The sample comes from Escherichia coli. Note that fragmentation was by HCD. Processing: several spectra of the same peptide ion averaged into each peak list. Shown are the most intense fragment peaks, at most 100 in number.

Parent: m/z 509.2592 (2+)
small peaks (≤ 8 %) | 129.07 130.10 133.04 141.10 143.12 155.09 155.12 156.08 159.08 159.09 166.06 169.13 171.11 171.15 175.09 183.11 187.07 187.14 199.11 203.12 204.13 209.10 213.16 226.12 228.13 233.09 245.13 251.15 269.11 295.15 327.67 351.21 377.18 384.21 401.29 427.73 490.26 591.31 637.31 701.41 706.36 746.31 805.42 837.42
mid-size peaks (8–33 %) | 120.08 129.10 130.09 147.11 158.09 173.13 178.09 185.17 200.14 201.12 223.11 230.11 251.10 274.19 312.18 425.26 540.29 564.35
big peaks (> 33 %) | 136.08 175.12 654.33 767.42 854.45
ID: YSLNDLHR, probability 0.99
Modifications: none; Monoisotopic mass: 1016.5039 Da; Residues the ladder does not order: none
Fragment assignments:
136.08 imm Y
175.12 y1
654.33 y5
767.42 y6
854.45 y7
223.11 a2
425.26 y3
173.13 internal-SL-CO
540.29 y4
251.10 b2
312.18 y2
200.14 internal-LN-CO
158.09 y1-NH3
201.12 internal-SL
233.09 b2-H2O
183.11 internal-SL-H2O
637.31 y5-NH3
837.42 y7-NH3
427.73 y7²⁺
327.67 y5²⁺
251.15 internal-LH
295.15 y2-NH3
228.13 internal-LN
384.21 y6²⁺